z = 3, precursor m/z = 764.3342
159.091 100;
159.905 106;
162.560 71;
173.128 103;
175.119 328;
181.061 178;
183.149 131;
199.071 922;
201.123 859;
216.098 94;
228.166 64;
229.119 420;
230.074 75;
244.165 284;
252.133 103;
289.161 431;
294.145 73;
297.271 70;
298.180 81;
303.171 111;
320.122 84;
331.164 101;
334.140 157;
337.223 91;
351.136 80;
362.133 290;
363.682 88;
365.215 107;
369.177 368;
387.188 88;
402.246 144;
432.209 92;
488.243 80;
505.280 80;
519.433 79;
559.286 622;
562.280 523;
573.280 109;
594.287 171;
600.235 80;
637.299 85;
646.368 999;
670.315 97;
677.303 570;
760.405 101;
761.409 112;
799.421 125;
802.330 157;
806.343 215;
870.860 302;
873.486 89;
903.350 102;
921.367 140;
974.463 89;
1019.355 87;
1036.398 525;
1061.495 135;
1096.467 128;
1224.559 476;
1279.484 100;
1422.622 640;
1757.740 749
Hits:
#1 DLTGFPGPLNDQDN[Deamidated]EDC[Carbamidomethyl]INR 99%
Calculated monoisotopic mass: 2289.9808 Da | Mass error: -0.0 ppm | Intensity explained: 46% | Bond coverage: 13 of 19 | Source protein: Alpha-2-macroglobulin (A2M, P01023) | Protein positions: 626-645 | Protein's organism: Homo sapiens | Measured neutral mass: 2289.981 Da | Order not shown by the fragments: D1-L2, T3-G4, P6-G7, P8-N10, D11-Q12
Fragment annotation: 201.12 is a2 | 1757.74 is y15 | 677.30 is y5 | 1036.40 is y8 | 562.28 is y4 | 289.16 is y2 | 229.12 is b2 | 369.18 is b4-H2O | 175.12 is y1 | 870.86 is y15-NH3^2+ | 806.34 is y6 | 594.29 is internal-PGPLND | 802.33 is y13^2+ | 402.25 is y3 | 921.37 is y7 | 365.22 is internal-PGPL | 252.13 is internal-PGP | 903.35 is y7-H2O | 1279.48 is y10 | 670.32 is b7-H2O | 387.19 is b4

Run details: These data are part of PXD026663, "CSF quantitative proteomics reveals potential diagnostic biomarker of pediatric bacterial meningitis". Source organism: Homo sapiens. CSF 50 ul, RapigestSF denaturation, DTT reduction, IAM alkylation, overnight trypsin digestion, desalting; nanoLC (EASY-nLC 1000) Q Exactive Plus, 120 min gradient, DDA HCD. The peptides come from proteins digested with trypsin. The peak lists were processed by MaxQuant, which moves fragments of known charge to their 1+ m/z.